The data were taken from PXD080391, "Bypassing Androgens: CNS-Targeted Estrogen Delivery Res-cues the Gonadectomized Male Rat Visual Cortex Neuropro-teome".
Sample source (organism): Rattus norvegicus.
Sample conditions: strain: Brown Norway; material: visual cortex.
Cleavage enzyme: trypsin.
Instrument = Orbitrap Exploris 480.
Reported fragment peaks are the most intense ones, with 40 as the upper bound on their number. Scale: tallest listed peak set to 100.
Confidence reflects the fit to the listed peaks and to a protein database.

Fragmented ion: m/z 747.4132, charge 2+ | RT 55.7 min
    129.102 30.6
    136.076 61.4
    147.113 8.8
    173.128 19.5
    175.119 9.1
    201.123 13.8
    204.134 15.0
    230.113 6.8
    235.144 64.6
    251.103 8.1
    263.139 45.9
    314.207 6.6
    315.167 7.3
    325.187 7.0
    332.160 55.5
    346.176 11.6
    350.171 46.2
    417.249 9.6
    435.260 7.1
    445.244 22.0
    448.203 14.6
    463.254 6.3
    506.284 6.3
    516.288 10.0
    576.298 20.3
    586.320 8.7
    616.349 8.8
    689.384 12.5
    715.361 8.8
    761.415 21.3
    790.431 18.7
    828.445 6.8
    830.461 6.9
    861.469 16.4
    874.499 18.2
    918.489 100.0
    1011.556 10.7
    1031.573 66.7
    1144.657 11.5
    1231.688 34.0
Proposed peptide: VYSILGATLKDEGK
Conf.: 99%
Molecular formula: C67H112N16O22
Calculated monoisotopic mass: 1492.8137 Da
Error: -1.2 ppm
Explained intensity: 86%
Bond coverage: 11 of 13
Neutral mass: 1492.812 Da
Identified fragments: 147.11 [y1]; 204.13 [y2]; 448.20 [y4]; 576.30 [y5]; 689.38 [y6]; 790.43 [y7]; 861.47 [y8]; 918.49 [y9]; 1031.57 [y10]; 516.29 [y10++]; 1144.66 [y11]; 1231.69 [y12]; 616.35 [y12++]; 263.14 [b2]; 350.17 [b3]; 463.25 [b4]; 129.10 [y1-H2O]; 315.17 [y3-H2O]; 332.16 [b3-H2O]; 445.24 [b4-H2O]; 235.14 [a2]; 435.26 [a4]; 173.13 [int. SI-CO]; 201.12 [int. SI]; 230.11 [int. GAT]; 251.10 [int. YS]; 314.21 [int. SIL]; 136.08 [imm Y]